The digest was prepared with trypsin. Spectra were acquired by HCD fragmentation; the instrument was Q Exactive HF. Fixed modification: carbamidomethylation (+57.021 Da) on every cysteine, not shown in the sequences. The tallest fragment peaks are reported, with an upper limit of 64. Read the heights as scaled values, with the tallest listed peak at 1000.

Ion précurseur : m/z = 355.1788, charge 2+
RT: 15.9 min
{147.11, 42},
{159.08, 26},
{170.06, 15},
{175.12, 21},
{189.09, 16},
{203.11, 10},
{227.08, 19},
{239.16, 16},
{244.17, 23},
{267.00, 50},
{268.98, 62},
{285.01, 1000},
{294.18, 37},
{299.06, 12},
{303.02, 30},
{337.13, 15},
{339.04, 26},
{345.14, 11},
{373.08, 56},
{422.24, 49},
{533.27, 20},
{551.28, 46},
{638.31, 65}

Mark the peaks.
147.11 is y1, 159.08 is b2, 203.11 is y4-NH3++, 294.18 is y2, 345.14 is b4, 422.24 is y4, 533.27 is y5-H2O, 551.28 is y5, 638.31 is y6

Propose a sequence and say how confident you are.
ASEGAFK
Reliability: 0.99
Other contenders: none